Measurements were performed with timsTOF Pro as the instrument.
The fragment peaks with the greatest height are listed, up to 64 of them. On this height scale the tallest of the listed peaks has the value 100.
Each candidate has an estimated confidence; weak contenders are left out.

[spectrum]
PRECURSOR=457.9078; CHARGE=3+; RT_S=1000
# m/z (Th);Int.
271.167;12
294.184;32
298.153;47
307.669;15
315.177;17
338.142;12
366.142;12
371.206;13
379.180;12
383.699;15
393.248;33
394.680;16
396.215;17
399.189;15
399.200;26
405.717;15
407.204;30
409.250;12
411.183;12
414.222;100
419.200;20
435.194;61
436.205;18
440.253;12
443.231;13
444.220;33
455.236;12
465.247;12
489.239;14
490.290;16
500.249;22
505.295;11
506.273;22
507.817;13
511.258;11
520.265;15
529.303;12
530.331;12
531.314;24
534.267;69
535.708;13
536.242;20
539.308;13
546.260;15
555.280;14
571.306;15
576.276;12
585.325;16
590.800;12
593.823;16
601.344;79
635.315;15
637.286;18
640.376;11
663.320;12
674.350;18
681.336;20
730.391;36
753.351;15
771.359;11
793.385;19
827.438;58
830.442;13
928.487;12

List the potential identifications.
WKETPEAHVFK
Match confidence: secure

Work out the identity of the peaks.
y2	294.184
y3	393.248
y5	601.344
y6	730.391
y7	827.438
y7++	414.222
y8	928.487
b2	315.177
b3	444.220
b6	771.359
y7-NH3++	405.717
y9-H2O++	520.265
b2-NH3	298.153
b6-H2O	753.351
int(EAH)	338.142
int(TPEA)	399.189
int(PEAH)	435.194
int(AHVF)	455.236
int(PEAHV)	534.267
int(PEAHVF)	681.336

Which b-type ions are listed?
b2, b3 and b6.

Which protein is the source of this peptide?
18.1 kDa class I heat shock protein (HSP18.1, P19243, Pisum sativum), residues 55 to 65 (shared; other genes: 26).